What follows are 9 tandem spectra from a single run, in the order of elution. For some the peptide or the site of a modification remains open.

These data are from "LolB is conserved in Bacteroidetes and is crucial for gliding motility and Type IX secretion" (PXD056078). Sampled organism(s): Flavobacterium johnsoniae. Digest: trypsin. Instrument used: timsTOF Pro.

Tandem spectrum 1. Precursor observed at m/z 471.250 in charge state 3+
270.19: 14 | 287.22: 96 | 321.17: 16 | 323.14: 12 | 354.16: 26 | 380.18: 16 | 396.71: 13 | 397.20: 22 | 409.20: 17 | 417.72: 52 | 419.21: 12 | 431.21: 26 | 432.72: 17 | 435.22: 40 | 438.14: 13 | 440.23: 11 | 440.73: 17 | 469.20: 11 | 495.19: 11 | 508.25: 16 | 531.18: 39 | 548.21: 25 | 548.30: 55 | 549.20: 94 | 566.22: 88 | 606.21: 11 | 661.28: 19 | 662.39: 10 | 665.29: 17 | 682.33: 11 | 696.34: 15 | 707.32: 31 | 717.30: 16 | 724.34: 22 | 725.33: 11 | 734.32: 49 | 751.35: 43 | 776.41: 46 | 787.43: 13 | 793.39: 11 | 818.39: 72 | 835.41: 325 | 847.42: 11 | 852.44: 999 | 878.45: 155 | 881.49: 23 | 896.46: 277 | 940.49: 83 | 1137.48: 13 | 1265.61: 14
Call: KQHNQDLINSSK, 0.90
What each peak is: 321.17 is y3, 435.22 is y4, 548.30 is y5, 776.41 is y7, 751.35 is b6, 432.72 is b7++, 1265.61 is b11, 734.32 is b6-NH3

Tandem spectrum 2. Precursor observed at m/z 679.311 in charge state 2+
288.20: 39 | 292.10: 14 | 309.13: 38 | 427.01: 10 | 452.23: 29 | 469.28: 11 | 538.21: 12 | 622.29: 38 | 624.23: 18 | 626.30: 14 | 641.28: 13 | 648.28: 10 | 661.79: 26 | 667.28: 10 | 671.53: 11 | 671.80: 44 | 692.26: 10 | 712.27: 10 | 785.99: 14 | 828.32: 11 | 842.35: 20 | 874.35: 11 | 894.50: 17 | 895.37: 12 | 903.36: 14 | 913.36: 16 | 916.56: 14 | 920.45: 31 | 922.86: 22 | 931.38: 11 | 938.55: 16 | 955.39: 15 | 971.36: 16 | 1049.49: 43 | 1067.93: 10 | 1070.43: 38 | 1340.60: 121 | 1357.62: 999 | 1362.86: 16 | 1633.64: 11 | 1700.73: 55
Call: NH[Carbamidomethyl]EEEMKDLR, 0.40 or another sequence or form, 0.60
What each peak is: 288.20 is y2, 920.45 is y7, 1049.49 is y8, 622.29 is y9++, 309.13 is b2, 955.39 is b7, 1070.43 is b8, 292.10 is b2-NH3, 1357.62 is p

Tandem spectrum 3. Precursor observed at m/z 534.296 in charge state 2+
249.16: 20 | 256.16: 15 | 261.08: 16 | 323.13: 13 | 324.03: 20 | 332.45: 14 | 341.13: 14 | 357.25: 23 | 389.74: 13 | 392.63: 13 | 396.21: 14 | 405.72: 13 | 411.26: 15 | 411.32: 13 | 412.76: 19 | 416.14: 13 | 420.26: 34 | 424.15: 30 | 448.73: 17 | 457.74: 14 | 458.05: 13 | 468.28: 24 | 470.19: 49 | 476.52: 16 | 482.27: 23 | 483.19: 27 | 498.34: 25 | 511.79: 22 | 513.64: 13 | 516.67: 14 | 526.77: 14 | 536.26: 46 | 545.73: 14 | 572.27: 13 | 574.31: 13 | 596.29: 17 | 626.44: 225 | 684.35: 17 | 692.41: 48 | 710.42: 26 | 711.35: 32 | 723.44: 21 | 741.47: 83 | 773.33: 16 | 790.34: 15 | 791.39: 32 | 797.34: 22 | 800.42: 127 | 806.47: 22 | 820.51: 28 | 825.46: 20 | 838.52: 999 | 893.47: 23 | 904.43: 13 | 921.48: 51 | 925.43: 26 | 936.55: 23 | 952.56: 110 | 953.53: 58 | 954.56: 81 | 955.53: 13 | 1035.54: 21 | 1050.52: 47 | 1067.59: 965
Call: N[Deamidated]NPDLRPIK, 0.90 or NN[Deamidated]PDLRPIK, 0.10
These differ only in where the modification sits.
What each peak is for the leading candidate: 357.25 is y3, 626.44 is y5, 741.47 is y6, 838.52 is y7, 952.56 is y8, 711.35 is b6, 921.48 is b8, 820.51 is y7-H2O, 411.26 is y7-NH3++, 468.28 is y8-NH3++, 424.15 is b4-H2O, 1067.59 is p, 692.41 is internal PDLRPI

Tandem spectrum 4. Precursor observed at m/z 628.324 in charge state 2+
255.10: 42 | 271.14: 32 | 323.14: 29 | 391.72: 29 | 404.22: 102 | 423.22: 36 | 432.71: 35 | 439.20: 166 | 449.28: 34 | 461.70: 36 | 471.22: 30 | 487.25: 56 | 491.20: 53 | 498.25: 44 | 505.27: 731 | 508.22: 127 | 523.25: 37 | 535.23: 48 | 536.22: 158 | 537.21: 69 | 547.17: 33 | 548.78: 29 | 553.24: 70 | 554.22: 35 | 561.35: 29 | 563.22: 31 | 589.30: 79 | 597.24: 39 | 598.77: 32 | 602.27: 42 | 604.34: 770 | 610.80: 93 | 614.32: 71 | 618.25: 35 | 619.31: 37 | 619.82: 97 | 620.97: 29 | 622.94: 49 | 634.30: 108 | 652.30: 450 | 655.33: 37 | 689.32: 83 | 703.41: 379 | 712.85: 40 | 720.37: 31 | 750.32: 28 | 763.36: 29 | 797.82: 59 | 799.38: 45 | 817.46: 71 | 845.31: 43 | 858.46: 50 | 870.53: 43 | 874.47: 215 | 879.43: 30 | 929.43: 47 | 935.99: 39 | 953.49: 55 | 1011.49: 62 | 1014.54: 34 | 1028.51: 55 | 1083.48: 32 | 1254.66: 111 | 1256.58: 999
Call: INGN[Ammonia-loss]GNVVTQTR, 0.40 or another sequence or form, 0.60
What each peak is: 505.27 is y4, 604.34 is y5, 703.41 is y6, 817.46 is y7, 874.47 is y8, 1028.51 is y10, 439.20 is b5, 553.24 is b6, 652.30 is b7, 953.49 is y9-H2O, 1011.49 is y10-NH3, 535.23 is b6-H2O, 536.22 is b6-NH3, 634.30 is b7-H2O, 271.14 is internal GNV

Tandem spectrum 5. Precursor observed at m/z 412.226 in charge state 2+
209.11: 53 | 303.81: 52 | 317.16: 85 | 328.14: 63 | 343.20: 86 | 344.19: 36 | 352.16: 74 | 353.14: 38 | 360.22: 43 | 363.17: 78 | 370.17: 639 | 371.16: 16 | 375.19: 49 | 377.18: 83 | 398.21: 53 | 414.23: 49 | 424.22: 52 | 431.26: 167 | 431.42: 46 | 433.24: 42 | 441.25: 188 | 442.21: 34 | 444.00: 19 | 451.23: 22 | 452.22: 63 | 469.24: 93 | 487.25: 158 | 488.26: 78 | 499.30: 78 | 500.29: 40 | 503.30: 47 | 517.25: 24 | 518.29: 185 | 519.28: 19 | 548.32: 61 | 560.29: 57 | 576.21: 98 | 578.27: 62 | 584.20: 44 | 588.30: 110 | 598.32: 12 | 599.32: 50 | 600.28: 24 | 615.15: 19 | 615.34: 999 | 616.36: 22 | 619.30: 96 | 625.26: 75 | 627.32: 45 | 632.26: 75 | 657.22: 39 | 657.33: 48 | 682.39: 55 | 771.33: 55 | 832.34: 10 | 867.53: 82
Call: AHPSANVK, 0.99
What each peak is: 360.22 is y3, 431.26 is y4, 518.29 is y5, 615.34 is y6, 578.27 is b6, 343.20 is y3-NH3, 414.23 is y4-NH3, 500.29 is y5-H2O, 598.32 is y6-NH3, 469.24 is internal PSANV

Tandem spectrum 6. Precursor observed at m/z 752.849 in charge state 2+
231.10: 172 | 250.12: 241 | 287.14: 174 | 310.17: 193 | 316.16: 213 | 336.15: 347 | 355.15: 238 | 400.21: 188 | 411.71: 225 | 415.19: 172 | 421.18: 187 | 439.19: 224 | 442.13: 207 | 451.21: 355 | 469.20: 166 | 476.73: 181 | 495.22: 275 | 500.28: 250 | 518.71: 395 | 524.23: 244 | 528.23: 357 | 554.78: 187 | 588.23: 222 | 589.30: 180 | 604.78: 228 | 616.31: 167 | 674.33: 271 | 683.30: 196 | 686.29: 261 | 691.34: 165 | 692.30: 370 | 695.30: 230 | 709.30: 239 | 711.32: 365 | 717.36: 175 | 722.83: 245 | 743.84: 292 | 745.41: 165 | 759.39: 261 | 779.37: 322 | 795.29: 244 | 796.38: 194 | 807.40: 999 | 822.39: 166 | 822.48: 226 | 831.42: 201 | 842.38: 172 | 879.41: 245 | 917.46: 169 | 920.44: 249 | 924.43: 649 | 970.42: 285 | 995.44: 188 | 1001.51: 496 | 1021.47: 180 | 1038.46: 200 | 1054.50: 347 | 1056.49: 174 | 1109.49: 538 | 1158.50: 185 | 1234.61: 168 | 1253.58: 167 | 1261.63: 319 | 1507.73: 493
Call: TAYSTGGAITNAYTN, 0.60 or another sequence or form, 0.40
What each peak is: 683.30 is y6, 796.38 is y7, 924.43 is y9, 336.15 is b3, 524.23 is b5, 709.30 is b8, 822.39 is b9, 779.37 is y7-NH3, 1253.58 is b13-H2O, 743.84 is p-H2O++

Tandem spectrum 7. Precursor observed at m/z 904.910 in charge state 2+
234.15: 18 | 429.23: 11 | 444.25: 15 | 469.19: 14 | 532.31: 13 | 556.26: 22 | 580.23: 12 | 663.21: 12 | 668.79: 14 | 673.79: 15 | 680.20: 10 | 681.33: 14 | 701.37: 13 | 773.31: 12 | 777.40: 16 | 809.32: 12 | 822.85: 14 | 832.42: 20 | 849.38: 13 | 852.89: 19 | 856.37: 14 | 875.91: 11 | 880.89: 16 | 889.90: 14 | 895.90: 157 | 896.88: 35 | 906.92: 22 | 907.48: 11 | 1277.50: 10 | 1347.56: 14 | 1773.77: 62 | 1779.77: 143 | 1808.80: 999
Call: SPIEESFYDNAANLSK with an aluminium ion in place of three protons (+23.958 Da) (unlocalised), 0.40 or another sequence or form, 0.60
What each peak is: 234.15 is y2, 532.31 is y5, 832.42 is y8, 580.23 is b5, 1277.50 is b11, 444.25 is y4-NH3, 852.89 is y15-NH3++, 895.90 is p-H2O++, 1808.80 is p

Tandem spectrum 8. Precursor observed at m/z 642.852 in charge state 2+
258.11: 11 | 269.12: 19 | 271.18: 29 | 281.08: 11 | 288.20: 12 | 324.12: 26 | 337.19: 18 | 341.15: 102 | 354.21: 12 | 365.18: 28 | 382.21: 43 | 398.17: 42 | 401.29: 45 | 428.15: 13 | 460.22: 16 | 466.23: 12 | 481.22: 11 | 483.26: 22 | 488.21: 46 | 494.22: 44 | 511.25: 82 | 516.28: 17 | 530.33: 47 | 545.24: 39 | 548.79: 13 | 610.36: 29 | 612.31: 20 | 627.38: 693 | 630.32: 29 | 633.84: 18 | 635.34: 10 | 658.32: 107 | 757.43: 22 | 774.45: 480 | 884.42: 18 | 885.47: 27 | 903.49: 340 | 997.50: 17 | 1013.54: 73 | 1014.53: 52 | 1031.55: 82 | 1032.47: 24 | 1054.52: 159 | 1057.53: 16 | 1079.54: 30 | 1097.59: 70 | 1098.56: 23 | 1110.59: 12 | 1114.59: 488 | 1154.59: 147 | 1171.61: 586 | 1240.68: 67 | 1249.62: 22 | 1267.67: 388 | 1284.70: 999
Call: LGT[Dehydrated]QEFPEILR, 0.90
What each peak is: 288.20 is y2, 401.29 is y3, 530.33 is y4, 627.38 is y5, 774.45 is y6, 903.49 is y7, 1031.55 is y8, 516.28 is y8++, 1114.59 is y9, 1171.61 is y10, 382.21 is b4, 511.25 is b5, 658.32 is b6, 884.42 is b8, 997.50 is b9, 1110.59 is b10, 271.18 is y2-NH3, 610.36 is y5-NH3, 757.43 is y6-NH3, 1013.54 is y8-H2O, 1014.53 is y8-NH3, 548.79 is y9-H2O++, 1154.59 is y10-NH3, 365.18 is b4-NH3, 494.22 is b5-NH3, 354.21 is a4, 483.26 is a5, 630.32 is a6, 633.84 is p-H2O++, 1284.70 is p, 341.15 is internal T[Dehydrated]QE, 398.17 is internal GT[Dehydrated]QE, 488.21 is internal T[Dehydrated]QEF

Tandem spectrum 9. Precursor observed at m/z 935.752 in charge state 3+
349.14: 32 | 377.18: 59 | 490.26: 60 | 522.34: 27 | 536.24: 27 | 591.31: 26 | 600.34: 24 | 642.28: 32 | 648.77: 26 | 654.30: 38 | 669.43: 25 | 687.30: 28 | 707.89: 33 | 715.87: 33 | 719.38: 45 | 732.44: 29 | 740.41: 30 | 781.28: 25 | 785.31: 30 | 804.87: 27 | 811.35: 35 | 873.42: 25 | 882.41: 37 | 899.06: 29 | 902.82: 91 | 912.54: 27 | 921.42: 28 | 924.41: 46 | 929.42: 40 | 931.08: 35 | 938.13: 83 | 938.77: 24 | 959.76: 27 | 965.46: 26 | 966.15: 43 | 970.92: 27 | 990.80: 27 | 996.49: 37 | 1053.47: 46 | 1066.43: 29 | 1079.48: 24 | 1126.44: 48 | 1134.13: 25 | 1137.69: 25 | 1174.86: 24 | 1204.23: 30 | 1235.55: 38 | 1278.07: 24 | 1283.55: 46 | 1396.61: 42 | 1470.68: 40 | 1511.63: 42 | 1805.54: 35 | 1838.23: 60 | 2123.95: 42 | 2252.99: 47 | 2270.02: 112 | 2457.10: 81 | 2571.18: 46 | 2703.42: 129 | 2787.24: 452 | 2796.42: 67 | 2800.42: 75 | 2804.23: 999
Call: YANWFTLHNFNNN[Deamidated]DGNYQTIDSR, 0.55 or YANWFTLHNFN[Deamidated]NNDGNYQTIDSR, 0.20 or another sequence or form, 0.25
These differ only in where the modification sits.
What each peak is for the leading candidate: 377.18 is y3, 490.26 is y4, 591.31 is y5, 719.38 is y6, 996.49 is y8, 1283.55 is y11, 642.28 is y11++, 1511.63 is y13, 2123.95 is y18, 2457.10 is y20, 2571.18 is y21, 1053.47 is y18-H2O++, 2252.99 is y19-H2O